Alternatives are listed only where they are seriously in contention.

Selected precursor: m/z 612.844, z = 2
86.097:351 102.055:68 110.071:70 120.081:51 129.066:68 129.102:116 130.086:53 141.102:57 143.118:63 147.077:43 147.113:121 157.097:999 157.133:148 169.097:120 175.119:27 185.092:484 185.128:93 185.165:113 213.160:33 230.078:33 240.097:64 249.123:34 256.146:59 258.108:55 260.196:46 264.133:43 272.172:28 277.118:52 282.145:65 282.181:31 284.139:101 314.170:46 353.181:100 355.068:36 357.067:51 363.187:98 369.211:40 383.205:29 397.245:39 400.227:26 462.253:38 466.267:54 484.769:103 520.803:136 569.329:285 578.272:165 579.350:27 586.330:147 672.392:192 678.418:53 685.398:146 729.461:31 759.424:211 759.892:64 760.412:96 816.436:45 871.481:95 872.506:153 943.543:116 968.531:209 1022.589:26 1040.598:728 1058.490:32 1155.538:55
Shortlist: {"SPPAISPLVSEK": "very high"}
Elemental formula: C55H93N13O18; Matched intensity: 70%; Source protein: Ubiquitin carboxyl-terminal hydrolase 10 (USP10, Q14694); Organism: Homo sapiens; Precursor neutral mass: 1223.673 Da; Order not shown by the fragments: P7-L8, S10-E11
Annotated peaks:
* 86.10 = L/I immonium
* 102.06 = E immonium
* 129.10 = y1-H2O
* 130.09 = y1-NH3
* 141.10 = internal PA-CO
* 147.11 = y1
* 157.10 = a2
* 157.13 = internal AI-CO
* 169.10 = internal PA
* 185.09 = b2
* 185.13 = internal AI
* 185.17 = internal LV-CO
* 213.16 = internal LV
* 264.13 = b3-H2O
* 282.15 = b3
* 282.18 = internal PAI
* 353.18 = b4
* 363.19 = y3
* 369.21 = internal PAIS
* 397.25 = internal SPLV
* 462.25 = y4
* 466.27 = b5
* 520.80 = y10^2
* 569.33 = y11^2
* 579.35 = internal PAISPL
* 672.39 = y6
* 759.42 = y7
* 872.51 = y8
* 943.54 = y9
* 1022.59 = y10-H2O
* 1040.60 = y10

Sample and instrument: In terms of species, the sample is from Homo sapiens. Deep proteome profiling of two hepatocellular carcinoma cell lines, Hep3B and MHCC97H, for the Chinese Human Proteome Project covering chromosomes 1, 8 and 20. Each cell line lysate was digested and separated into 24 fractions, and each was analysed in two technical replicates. Experimental condition: run type: fraction series; strain: Hep3B; material: cells; health: hepatocellular carcinoma; method: Q Exactive, data-dependent LC-MS/MS; fraction: fraction 3. The technique used to fragment the peptides was HCD.